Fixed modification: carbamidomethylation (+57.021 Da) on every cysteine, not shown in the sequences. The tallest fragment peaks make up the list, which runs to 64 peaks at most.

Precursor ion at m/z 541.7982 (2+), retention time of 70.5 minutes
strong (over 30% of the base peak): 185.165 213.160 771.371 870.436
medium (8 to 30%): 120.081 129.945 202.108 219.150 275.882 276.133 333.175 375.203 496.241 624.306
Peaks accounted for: 185.165 a2, 870.436 y7, 213.160 b2, 771.371 y6, 496.241 y4, 624.306 y5, 276.133 int. FQ, 375.203 int. VFQ, 120.081 imm. F, 333.175 y3
Putative IDs:
1. VIVFQYADK	99%
PTMs: none; Molecular formula: C52H79N11O14; Intensity explained: 89%; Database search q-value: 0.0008; Protein match: DNA damage-binding protein 1 (BV898_19171, A0A9X6NIJ7)

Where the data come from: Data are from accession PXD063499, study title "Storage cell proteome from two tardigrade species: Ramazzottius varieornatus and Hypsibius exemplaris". Species listed for the study: Ramazzottius varieornatus and Hypsibius exemplaris. Experimental condition: material: storage cells; treatment: starved 48 h. Protein digestion was performed with trypsin. For these measurements the instrument was Orbitrap Exploris 480 and fragmentation was done by HCD.